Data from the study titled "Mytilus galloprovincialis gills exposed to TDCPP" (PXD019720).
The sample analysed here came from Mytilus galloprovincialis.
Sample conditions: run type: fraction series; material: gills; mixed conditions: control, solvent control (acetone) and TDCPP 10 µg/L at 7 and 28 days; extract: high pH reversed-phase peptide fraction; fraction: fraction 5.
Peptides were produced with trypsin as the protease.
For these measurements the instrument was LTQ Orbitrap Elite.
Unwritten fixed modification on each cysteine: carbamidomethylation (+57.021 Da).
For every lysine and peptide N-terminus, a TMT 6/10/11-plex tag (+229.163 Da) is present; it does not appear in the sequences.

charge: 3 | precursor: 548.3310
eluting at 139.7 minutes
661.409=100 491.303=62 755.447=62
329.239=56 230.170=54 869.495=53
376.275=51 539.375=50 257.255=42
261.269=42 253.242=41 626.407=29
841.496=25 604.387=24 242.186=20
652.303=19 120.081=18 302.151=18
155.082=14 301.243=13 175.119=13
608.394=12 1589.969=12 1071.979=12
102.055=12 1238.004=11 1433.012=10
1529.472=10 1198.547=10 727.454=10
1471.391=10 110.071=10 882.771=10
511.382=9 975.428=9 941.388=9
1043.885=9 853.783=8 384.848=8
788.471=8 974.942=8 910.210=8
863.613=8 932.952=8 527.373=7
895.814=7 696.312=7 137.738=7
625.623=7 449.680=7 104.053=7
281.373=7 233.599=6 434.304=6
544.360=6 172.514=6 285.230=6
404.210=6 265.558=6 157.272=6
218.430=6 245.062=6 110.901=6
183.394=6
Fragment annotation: y1 +K (376.275) | y2 +D (491.303) | y3 +L (604.387) | y4 +G (661.409) | b1 +V (329.239) | b3 +PL (539.375) | b4 +S (626.407) | b5 +E (755.447) | b6 +N (869.495) | b4-H2O (608.394) | a1 (301.243) | a3 (511.382) | a5 (727.454) | a6 (841.496) | immonium E (102.055) | whole tag (230.170)
Peptide call: VPLSENIGLDK (prob. 0.99)
PTMs: only the fixed ones
Calculated monoisotopic mass: 1641.9707 Da
Explained intensity: 54%
Bonds covered: 9 of 10
Taxon: Mytilus galloprovincialis
Measured neutral mass: 1641.971 Da
Stretches of unproven order: P2-L3